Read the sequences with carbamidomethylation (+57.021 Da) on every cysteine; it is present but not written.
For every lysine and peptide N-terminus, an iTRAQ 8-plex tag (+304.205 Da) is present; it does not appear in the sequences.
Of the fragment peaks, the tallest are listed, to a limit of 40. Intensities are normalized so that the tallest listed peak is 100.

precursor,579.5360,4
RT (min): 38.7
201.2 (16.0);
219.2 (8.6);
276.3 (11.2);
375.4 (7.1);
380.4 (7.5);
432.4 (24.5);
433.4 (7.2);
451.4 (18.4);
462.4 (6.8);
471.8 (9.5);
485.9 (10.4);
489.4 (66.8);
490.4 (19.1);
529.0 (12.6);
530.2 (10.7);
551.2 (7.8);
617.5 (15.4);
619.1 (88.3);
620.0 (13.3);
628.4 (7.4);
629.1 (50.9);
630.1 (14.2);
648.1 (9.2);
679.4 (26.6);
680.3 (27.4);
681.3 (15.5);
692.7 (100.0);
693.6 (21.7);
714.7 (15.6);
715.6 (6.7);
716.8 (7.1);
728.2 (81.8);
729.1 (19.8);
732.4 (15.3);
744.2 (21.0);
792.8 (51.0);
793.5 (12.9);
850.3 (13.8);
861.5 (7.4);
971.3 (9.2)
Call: REEM[Oxidation]EQLFAEDQGGVTR
Assignment confidence: confident
Modified residues: oxidation on M4
Formula: C89[13C]7H155N28[15N]O35S
Backbone bonds with an ion: 9 of 16
Fragment matches: 276.3 [y2]; 375.4 [y3]; 432.4 [y4]; 489.4 [y5]; 490.4 [y5 13C]; 617.5 [y6]; 619.1 [b7++]; 692.7 [b8++]; 728.2 [b9++]; 732.4 [y7]; 792.8 [b10++]; 850.3 [b11++]; 861.5 [y8]; 971.3 [b14++]

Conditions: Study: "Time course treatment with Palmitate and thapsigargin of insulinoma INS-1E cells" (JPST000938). Biological source: Rattus rattus. Recorded for this sample: material: INS-1E insulinoma cells; strain: INS-1E. The proteins had been digested by trypsin. The measurements used LTQ Orbitrap Velos as the mass spectrometer and CID for fragmentation. Fragment tolerance: 0.5 m/z.